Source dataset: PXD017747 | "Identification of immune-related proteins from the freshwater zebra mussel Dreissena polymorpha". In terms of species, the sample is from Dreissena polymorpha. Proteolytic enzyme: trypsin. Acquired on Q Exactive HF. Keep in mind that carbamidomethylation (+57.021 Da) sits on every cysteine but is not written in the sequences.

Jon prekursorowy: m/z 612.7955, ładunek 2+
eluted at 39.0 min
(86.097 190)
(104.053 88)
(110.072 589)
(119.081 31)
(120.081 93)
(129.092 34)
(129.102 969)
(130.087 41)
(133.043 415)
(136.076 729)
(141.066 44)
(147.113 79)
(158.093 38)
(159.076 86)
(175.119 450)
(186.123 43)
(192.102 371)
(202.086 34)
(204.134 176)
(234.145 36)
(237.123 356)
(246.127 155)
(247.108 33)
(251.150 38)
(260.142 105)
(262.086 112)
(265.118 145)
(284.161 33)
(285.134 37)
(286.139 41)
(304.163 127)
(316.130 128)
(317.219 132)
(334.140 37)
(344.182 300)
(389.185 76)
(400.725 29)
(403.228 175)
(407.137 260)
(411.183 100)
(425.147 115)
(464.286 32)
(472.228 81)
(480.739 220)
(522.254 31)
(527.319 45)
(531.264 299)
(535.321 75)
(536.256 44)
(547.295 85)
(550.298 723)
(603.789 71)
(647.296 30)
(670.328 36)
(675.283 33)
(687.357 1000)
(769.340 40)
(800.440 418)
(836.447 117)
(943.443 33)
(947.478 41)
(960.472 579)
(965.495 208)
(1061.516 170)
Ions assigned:
y1: 175.119
y2: 304.163
y3: 403.228
y4: 550.298
y5: 687.357
y5²⁺: 344.182
y6: 800.440
y6²⁺: 400.725
y7: 960.472
y7²⁺: 480.739
y8: 1061.516
y8²⁺: 531.264
b2: 265.118
b3: 425.147
y1-NH3: 158.093
y5-NH3: 670.328
y7-NH3: 943.443
y7-NH3²⁺: 472.228
y8-H2O²⁺: 522.254
b2-H2O: 247.108
b3-H2O: 407.137
a2: 237.123
prec-H2O²⁺: 603.789
LH internal: 251.150
TC internal: 262.086
HF internal: 285.134
CLH internal: 411.183
Imm-L/I: 86.097
Imm-H: 110.072
Imm-F: 120.081
Imm-C(cam): 133.043
Imm-Y: 136.076
First choice: YTCLHFVER
Confidence in the match: firm, 99%
Alternative assignments: -
Modified residues: only the fixed ones; Elemental formula: C55H81N15O15S; Monoisotopic mass: 1223.5757 Da; Mass error: +0.6 ppm; Bonds covered: 8 of 8; Precursor neutral mass: 1223.576 Da
Probable co-eluting peptide: MKETAEAFLGK/2 at m/z 612.82, with y1 147.113, y2 204.134, b2 260.142, y3 317.219, b3 389.185, y4 464.286, y5 535.321, y8 836.447, y9 965.495